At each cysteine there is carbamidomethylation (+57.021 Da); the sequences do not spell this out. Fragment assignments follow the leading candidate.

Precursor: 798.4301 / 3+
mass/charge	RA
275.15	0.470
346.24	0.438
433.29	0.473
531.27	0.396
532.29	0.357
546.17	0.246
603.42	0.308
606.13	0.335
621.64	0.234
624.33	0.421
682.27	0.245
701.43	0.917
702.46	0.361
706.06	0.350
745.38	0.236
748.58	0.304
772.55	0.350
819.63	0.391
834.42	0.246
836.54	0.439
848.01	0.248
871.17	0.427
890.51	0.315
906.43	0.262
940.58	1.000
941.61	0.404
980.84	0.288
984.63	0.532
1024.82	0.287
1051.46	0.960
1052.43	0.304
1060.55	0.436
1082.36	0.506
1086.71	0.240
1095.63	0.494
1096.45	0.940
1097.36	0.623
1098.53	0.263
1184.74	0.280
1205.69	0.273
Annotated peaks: 275.15 [y3 +AGK], 346.24 [y4 +A], 433.29 [y5 +S], 546.17 [y6 +L], 748.58 [y8 +TT], 819.63 [y9 +A], 890.51 [y10 +A], 624.33 [b5], 836.54 [b7 +IV], 1205.69 [b12], 603.42 [b12(2+)], 980.84 [b20(2+)], 1024.82 [b21(2+) +S], 1060.55 [b22(2+) +A], 1095.63 [b23(2+) +A], 621.64 [y14-18(2+)], 1086.71 [b23-18(2+)]
Peptide candidates: {"MYDTIIVGAGLAGLQAATTLSAAGK": "90%"}
Modified residues: none; Monoisotopic mass: 2392.2672 Da; Explained intensity: 36%; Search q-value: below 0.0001; Source protein: Amine oxidase (H641_05123, U1FBD3); Residues: 1-25; Measured neutral mass: 2392.268 Da; Residues whose order the peaks leave open: M1-I5, I6-V7, G8-A12, G13-Q15, G24-K25

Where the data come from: Material from Cutibacterium granulosum DSM 20700 was analysed. Digestion of the proteins employed trypsin. Instrument: Orbitrap Fusion Lumos; fragmentation: CID. MS2 resolution: low (0.5 m/z tolerance).